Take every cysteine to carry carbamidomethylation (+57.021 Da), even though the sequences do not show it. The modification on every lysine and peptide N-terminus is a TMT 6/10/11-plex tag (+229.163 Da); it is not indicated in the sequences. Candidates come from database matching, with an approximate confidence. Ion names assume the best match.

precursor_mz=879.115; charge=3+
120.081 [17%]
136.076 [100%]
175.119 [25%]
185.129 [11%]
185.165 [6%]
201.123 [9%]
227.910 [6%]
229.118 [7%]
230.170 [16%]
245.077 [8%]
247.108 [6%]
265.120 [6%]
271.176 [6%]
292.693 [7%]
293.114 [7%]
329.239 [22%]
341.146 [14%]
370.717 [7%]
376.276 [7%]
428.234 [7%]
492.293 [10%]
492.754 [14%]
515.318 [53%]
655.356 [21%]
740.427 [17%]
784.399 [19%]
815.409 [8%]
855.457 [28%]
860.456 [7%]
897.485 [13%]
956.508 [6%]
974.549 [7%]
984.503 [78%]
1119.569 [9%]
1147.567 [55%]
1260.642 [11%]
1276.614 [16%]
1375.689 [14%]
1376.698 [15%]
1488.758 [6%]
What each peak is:
| m/z | ion |
|---|---|
| 136.076 | imm Y |
| 984.503 | b6 |
| 1147.567 | b7 |
| 515.318 | b2 |
| 855.457 | b5 |
| 175.119 | y1 |
| 329.239 | b1 |
| 655.356 | y5 |
| 784.399 | y6 |
| 740.427 | b4 |
| 120.081 | imm F |
| 230.170 | whole tag |
| 1276.614 | y10 |
| 1376.698 | y11 13C |
| 1375.689 | y11 |
| 341.146 | internal-PQD |
| 897.485 | y7 |
| 1260.642 | b8 |
| 492.293 | y4 |
| 1119.569 | a7 |
| 201.123 | internal-SL |
| 245.077 | internal-DE |
| 229.118 | internal-VE |
| 293.114 | internal-EY |
| 265.120 | internal-EY-CO |
| 1488.758 | b10 |
| 956.508 | a6 |
| 271.176 | y2-NH3 |
Call: VWPQDEYIVEYSLEYGFLR (highly likely)
Modified residues: only the fixed ones | Monoisotopic mass: 2634.3209 Da | Matched intensity: 87% | Protein match: Membralin (TMEM259, Q4ZIN3) | Taxon: Homo sapiens | Neutral mass: 2634.323 Da | Stretches of unproven order: P3-Q4, Y11-S12, G16-L18

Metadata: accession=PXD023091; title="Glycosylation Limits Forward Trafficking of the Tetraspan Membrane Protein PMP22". The sample is from Homo sapiens. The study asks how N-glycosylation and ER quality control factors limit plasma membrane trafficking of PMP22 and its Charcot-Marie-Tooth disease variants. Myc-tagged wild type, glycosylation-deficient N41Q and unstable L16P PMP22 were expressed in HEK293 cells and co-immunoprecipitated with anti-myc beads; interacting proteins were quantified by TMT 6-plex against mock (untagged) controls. Sample details: strain: HEK293; material: cell lysate; treatment: anti-myc co-immunoprecipitation (PMP22 bait); extract: anti-myc immunoprecipitate; method: TMT 6-plex, MudPIT LC-MS/MS. For digestion, trypsin was used. Fragmentation method: HCD.